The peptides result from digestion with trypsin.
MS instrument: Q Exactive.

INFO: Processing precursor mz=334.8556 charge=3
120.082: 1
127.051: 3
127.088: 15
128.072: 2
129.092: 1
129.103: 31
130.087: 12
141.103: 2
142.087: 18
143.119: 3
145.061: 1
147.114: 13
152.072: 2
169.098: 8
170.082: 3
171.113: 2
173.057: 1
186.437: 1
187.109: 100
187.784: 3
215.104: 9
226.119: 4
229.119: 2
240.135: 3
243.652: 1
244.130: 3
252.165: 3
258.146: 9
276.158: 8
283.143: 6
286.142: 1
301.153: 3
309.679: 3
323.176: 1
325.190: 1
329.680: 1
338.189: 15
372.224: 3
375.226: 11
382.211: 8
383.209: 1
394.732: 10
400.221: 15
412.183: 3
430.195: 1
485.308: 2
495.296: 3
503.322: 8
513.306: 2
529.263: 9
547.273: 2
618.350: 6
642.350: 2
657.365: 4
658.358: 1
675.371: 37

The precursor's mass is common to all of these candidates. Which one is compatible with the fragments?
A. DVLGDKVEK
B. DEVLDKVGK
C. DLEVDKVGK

Result: A, DVLGDKVEK.

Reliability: 99%
Assignments: a2 187.11; y6 675.37; y1-H2O 129.10; internal-GDKV 400.22; y6^2 338.19; y1 147.11; y1-NH3 130.09; y3 375.23; y7^2 394.73; b2 215.10; y2-H2O 258.15; y2 276.16; y4 503.32; y5 618.35; y6-H2O 657.37; internal-GDK 301.15; internal-DK 244.13; y4^2 252.17; internal-LG-CO 143.12; y5^2 309.68; y4-H2O 485.31; internal-LG 171.11; internal-VE 229.12; y4-NH3^2 243.65; internal-LGD 286.14; y6-NH3^2 329.68; internal-GD 173.06; internal-GD-CO 145.06